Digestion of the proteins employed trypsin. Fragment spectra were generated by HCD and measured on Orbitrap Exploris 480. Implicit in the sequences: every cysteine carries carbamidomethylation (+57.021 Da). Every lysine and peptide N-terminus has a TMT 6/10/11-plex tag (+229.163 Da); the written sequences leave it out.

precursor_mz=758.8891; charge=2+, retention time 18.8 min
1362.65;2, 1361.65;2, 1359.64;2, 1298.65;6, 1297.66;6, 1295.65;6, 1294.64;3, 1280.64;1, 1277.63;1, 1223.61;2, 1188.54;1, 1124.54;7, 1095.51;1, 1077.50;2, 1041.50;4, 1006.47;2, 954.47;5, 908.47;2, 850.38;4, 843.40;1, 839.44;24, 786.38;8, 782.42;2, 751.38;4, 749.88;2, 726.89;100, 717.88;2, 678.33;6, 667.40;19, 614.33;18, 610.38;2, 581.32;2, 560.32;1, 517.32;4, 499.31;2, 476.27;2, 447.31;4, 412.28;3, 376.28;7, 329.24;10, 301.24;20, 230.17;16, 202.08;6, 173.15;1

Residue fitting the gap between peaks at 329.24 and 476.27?
A residue mass of 147.04, that of methionine (M) with oxidation, matches the observed gap of 147.03.

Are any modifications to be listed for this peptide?
Reportable modification: yes; oxidation on M2, deamidation on N4 and deamidation on N6.

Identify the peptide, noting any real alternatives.
VM[Oxidation]SN[Deamidated]GN[Deamidated]GYAK - confident, 99%

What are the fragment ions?
376.28 y1 | 447.31 y2 | 610.38 y3 | 667.40 y4 | 782.42 y5 | 839.44 y6 | 954.47 y7 | 1041.50 y8 | 1188.54 y9 | 329.24 b1 | 476.27 b2 | 678.33 b4 | 850.38 b6 | 1124.54 y9-CH4SO | 412.28 b2-CH4SO | 499.31 b3-CH4SO | 614.33 b4-CH4SO | 786.38 b6-CH4SO | 843.40 b7-CH4SO | 1006.47 b8-CH4SO | 1077.50 b9-CH4SO | 301.24 a1 | 726.89 precursor-CH4SO^2 | 749.88 precursor-H2O^2 | 230.17 tag ion

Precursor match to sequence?
The computed m/z is 758.8895; the error is therefore -0.6 ppm.

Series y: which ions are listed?
y1, y2, y3, y4, y5, y6, y7, y8 and y9.

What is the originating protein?
4-hydroxyphenylpyruvate dioxygenase (AOB46_15950, A0A0N0ZX11, Chryseobacterium indologenes), residues 226 to 235 (other genes whose proteins hold it: 3).

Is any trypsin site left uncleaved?
Count: 0.